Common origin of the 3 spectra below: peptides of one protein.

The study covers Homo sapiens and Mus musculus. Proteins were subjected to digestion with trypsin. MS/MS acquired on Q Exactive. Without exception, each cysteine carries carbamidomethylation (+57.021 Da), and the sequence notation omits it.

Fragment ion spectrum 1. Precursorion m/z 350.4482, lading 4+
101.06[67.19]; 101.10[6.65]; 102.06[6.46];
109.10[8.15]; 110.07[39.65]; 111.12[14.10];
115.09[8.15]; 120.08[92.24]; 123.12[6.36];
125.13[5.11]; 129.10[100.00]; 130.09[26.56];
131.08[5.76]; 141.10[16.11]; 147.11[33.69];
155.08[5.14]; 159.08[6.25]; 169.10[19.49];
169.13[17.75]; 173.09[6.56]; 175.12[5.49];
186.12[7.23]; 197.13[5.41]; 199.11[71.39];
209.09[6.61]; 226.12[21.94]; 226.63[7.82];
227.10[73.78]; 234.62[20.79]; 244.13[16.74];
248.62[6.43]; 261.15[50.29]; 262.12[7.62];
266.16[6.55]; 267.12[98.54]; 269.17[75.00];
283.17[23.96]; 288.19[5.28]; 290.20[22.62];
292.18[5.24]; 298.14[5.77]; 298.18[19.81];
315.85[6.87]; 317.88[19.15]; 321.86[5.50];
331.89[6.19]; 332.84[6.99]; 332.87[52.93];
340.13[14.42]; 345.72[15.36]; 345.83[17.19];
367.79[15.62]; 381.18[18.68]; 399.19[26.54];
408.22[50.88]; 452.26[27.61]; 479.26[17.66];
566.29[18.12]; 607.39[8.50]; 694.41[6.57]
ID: PEPGKKPVSAFNK, probability 99%
Interpreted peaks: 102.06 (immonium E), 120.08 (immonium F), 129.10 (y1-H2O), 130.09 (y1-NH3), 131.08 (y2 2+), 147.11 (y1), 199.11 (a2), 209.09 (b2-H2O), 227.10 (b2), 244.13 (y2-NH3), 261.15 (y2), 283.17 (int PGK), 381.18 (b4), 408.22 (y3), 479.26 (y4), 566.29 (y5), 607.39 (int PGKKPV)

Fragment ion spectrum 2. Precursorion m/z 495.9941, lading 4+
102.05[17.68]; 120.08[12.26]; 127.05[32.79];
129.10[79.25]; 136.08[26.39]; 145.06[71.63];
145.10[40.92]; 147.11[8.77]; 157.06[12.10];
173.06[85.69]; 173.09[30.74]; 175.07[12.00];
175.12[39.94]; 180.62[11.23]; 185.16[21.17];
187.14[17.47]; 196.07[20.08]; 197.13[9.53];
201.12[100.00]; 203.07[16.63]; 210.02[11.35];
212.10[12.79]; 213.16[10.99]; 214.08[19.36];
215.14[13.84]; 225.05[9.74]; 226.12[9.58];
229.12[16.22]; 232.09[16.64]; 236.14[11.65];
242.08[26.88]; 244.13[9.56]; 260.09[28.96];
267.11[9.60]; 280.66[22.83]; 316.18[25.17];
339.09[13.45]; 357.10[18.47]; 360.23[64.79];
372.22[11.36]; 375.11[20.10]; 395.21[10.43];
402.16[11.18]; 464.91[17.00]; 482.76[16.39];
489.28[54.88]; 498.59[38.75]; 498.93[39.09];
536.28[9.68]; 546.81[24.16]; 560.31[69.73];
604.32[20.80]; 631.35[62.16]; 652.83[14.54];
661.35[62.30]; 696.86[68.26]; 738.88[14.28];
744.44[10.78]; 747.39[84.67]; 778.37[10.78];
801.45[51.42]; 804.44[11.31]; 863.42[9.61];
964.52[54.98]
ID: DGSDITANDKYGLAAEGKR, probability 99%
Interpreted peaks: 102.05 (immonium E), 136.08 (immonium Y), 145.06 (a2), 145.10 (int TA-CO), 173.06 (b2), 173.09 (int TA), 175.07 (int SD-CO), 175.12 (y1), 180.62 (y3 2+), 187.14 (int IT-CO), 197.13 (int IT-H2O), 201.12 (int DI-CO), 203.07 (int SD), 215.14 (int IT), 229.12 (int DI), 232.09 (a3), 236.14 (y4-H2O 2+), 242.08 (b3-H2O), 244.13 (int DK), 260.09 (b3), 280.66 (y5 2+), 316.18 (y6 2+), 357.10 (b4-H2O), 360.23 (y3), 375.11 (b4), 402.16 (int TAND), 464.91 (y13 3+), 482.76 (y9 2+), 489.28 (y4), 498.59 (y14 3+), 498.93 (y14 3+ isotope), 536.28 (y15 3+), 546.81 (y10 2+), 560.31 (y5), 604.32 (y11 2+), 631.35 (y6), 652.83 (y12-NH3 2+), 661.35 (y12 2+), 696.86 (y13 2+), 738.88 (y14-NH3 2+), 747.39 (y14 2+), 801.45 (y8), 964.52 (y9)

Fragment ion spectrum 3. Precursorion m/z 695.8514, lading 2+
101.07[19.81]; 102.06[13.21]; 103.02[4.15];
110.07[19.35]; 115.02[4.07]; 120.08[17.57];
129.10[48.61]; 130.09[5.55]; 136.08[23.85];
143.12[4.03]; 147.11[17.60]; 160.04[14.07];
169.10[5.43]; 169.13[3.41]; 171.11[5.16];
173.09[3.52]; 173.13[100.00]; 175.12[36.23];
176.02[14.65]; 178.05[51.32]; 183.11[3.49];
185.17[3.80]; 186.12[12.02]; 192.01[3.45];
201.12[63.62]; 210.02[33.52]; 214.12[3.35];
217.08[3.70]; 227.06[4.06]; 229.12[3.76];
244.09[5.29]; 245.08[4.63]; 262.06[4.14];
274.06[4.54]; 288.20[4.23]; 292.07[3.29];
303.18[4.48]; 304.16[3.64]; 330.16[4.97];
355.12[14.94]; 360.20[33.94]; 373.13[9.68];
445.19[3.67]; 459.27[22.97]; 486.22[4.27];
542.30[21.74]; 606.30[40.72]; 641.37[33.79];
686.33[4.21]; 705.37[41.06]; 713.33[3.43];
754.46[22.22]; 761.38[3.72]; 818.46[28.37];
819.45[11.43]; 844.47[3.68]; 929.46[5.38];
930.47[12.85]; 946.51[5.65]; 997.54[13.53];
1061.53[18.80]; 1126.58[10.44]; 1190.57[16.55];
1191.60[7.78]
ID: SLEDQLVM(+15.99)VGQR, probability 99%
Interpreted peaks: 101.07 (immonium Q), 102.06 (immonium E), 173.13 (a2), 175.12 (y1), 183.11 (b2-H2O), 201.12 (b2), 217.08 (int ED-CO), 227.06 (int ED-H2O), 244.09 (int DQ), 245.08 (int ED), 303.18 (y2), 330.16 (b3), 355.12 (int EDQ-H2O), 360.20 (y3), 373.13 (int EDQ), 445.19 (b4), 459.27 (y4), 486.22 (int LEDQ), 542.30 (y5-CH4SO), 606.30 (y5), 641.37 (y6-CH4SO), 686.33 (b6), 705.37 (y6), 754.46 (y7-CH4SO), 818.46 (y7), 946.51 (y8), 997.54 (y9-CH4SO), 1061.53 (y9), 1126.58 (y10-CH4SO)

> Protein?
Myosin-binding protein C, cardiac-type (Mybpc3, O70468, Mus musculus).

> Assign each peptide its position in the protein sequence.
PEPGKKPVSAFNK (2-14), DGSDITANDKYGLAAEGKR (45-63), SLEDQLVMVGQR (455-466).

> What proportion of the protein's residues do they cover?
Residue count: 44 covered of 1270 total (3%).